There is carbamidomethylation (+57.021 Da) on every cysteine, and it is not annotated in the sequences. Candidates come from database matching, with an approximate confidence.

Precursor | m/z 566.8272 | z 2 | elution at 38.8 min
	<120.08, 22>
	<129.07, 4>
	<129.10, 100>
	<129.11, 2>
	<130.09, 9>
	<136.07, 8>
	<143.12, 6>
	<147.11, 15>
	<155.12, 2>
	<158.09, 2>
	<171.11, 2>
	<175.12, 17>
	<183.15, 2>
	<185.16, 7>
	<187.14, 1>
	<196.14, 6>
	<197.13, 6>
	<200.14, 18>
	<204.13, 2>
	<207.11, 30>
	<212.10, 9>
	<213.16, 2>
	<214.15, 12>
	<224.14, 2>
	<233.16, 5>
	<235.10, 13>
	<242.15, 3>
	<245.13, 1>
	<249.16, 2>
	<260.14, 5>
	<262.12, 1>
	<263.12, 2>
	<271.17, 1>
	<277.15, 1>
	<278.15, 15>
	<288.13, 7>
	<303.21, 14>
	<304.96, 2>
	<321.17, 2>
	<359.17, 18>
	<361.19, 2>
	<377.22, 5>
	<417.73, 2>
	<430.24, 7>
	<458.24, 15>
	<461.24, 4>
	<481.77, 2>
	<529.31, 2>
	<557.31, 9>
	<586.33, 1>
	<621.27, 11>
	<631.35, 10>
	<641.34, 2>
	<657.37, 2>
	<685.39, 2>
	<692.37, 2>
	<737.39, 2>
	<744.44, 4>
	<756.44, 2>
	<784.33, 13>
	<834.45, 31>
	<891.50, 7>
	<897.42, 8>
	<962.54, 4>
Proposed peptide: VAKPNFVVMK
Assignment confidence: 0.99
PTMs: none; Elemental formula: C53H89N13O12S; Calculated mass: 1131.6474 Da; Precursor error: -6.7 ppm; Explained intensity: 50%; Protein match: N-alpha-acetyltransferase 35, NatC auxiliary subunit (Naa35, Q6PHQ8); Protein positions: 686-695; Organism: Mus musculus; Precursor neutral mass: 1131.640 Da
Fragment assignments: 147.11: y1, 278.15: y2, 377.22: y3, 834.45: y7, 417.73: y7²⁺, 962.54: y8, 481.77: y8²⁺, 171.11: b2, 657.37: b6, 756.44: b7, 129.10: y1-H2O, 130.09: y1-NH3, 260.14: y2-H2O, 143.12: a2, 359.17: internal-PNF, 458.24: internal-PNFV, 557.31: internal-PNFVV, 120.08: Imm-F

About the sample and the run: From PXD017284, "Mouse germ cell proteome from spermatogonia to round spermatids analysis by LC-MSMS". The sample was obtained from Mus musculus. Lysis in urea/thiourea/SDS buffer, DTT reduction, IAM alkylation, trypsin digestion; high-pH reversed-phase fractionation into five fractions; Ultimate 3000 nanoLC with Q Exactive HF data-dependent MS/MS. Recorded for this sample: material: male germ cells; fraction: fraction 5. The proteins were cleaved with trypsin. Instrument: Q Exactive HF, HCD.